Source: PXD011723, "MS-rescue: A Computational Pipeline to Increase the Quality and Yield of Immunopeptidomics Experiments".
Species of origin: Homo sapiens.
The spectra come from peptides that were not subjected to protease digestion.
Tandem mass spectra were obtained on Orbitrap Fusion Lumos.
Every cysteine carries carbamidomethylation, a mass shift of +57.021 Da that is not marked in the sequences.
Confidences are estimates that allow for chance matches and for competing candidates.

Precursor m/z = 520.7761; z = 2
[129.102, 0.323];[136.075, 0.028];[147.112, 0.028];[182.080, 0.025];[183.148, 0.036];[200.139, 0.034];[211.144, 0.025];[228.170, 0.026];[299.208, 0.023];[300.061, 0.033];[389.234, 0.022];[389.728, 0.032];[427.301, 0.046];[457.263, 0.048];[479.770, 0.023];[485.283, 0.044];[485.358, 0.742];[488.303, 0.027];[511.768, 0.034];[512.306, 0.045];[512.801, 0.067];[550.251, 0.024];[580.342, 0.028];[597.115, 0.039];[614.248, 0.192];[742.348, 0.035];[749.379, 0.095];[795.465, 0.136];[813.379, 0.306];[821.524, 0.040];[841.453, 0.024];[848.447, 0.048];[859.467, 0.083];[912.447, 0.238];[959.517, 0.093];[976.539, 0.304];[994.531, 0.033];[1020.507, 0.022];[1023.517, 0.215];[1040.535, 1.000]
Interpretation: KVAKPTSM(ox)Y
Conf.: near certain, 99%
Runners-up: none in contention
Chemical formula: C46H77N11O14S | Theoretical neutral mass: 1039.5372 Da | Mass error: +0.4 ppm | Share of listed intensity explained: 51% | Backbone bonds with an ion: 5 of 8 | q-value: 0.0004
Annotated peaks: 136.08: Imm-Y | 182.08: y1 | 211.14: b2-NH3 | 228.17: b2 | 299.21: b3 | 427.30: b4 | 511.77: precursor-H2O²⁺ | 550.25: y5-CH4SO | 614.25: y5 | 742.35: y6 | 749.38: y7-CH4SO | 795.47: b8-CH4SO | 813.38: y7 | 841.45: b8-H2O | 848.45: y8-CH4SO | 859.47: b8 | 912.45: y8 | 1040.54: precursor